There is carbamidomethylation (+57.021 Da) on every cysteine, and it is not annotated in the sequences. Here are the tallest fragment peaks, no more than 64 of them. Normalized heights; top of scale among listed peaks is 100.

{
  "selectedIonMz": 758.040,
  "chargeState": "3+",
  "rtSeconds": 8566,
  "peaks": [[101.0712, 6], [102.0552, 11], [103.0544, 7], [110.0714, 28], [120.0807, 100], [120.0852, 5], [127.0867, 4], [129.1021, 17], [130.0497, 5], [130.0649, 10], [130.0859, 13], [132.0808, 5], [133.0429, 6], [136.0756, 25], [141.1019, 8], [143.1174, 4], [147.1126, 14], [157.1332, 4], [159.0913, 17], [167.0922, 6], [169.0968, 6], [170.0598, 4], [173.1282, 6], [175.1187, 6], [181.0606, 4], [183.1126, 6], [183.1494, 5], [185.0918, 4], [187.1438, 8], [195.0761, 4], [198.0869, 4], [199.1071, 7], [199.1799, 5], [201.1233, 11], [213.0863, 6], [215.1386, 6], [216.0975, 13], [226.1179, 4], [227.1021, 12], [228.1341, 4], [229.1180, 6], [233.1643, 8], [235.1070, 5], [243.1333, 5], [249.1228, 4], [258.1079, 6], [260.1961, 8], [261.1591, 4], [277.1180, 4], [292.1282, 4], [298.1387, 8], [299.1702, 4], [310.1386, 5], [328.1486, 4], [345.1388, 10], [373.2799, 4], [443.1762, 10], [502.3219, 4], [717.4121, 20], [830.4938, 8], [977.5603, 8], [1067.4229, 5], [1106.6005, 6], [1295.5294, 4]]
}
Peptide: APETDFSFN[Deamidated]GVEFLSQELLK (90%)
Mods: deamidation on N9
Monoisotopic mass: 2271.0947 Da
Share of listed intensity explained: 50%
Backbone bonds with an ion: 11 of 19
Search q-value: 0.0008
Protein match: Electron transfer flavoprotein subunit alpha (Bm14086, A0A0K0J075)
Location: 192-211
Organism: Brugia malayi
Residues the ladder does not order: A1-P2, T4-G10, S15-Q16
Fragment ions:
120.08  immonium F
717.41  y6
129.10  y1-H2O
147.11  y1
130.09  y1-NH3
102.06  immonium E
345.14  int SQE
443.18  int PETD
298.14  b3
830.49  y7
141.10  a2
977.56  y8
187.14  y3²⁺
260.20  y2
1106.60  y9
169.10  b2
101.07  immonium Q
1067.42  b10
310.14  int PET-H2O
373.28  y3
328.15  int PET
502.32  y4
1295.53  b12

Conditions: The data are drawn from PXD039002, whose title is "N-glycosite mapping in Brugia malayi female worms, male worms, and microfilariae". The sample material stems from Brugia malayi. Digestion: trypsin. MS2 spectra: HCD, acquired on Q Exactive.